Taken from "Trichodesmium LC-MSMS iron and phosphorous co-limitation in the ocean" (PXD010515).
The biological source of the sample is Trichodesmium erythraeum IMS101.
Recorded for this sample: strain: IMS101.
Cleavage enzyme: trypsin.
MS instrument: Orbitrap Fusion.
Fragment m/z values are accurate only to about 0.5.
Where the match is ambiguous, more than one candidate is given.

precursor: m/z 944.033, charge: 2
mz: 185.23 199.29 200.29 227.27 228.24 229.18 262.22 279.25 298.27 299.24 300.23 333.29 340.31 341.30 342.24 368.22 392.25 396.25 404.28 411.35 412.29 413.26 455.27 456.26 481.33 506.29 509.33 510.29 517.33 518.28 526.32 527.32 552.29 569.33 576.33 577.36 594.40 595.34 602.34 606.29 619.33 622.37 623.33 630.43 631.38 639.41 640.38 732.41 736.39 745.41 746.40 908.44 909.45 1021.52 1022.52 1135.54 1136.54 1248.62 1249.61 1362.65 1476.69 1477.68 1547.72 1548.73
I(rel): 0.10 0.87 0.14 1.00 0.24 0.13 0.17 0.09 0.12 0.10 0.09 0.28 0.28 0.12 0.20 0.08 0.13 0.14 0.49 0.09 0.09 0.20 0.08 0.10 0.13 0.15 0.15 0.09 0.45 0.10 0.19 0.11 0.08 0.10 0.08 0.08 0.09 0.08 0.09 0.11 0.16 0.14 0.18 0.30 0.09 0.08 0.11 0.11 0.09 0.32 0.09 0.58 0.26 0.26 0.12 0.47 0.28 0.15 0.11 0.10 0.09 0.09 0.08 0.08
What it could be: {"IILANNLNIYDILAADK": "99%"}
Formula: C86H143N21O26; Theoretical neutral mass: 1886.0513 Da; Matched intensity: 63%; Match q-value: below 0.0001; From protein: Large ribosomal subunit protein uL4 (rplD, Q110A8); Taxon: Trichodesmium erythraeum; Precursor neutral mass: 1886.051 Da; Order not fixed by the main ion series: D16-K17
Peak labels: a2 199.29, b2 227.27, y2 262.22, y3 333.29, b3 340.31, y4 404.28, b4 411.35, y5 517.33, y5 isotope 518.28, b6-NH3 622.37, y6 630.43, y6 isotope 631.38, b6 639.41, y7 745.41, y7 isotope 746.40, y8 908.44, y8 isotope 909.45, y9 1021.52, y9 isotope 1022.52, y10 1135.54, y10 isotope 1136.54, y11 1248.62, y11 isotope 1249.61, y12 1362.65, y13 1476.69, y13 isotope 1477.68, y14 1547.72, y14 isotope 1548.73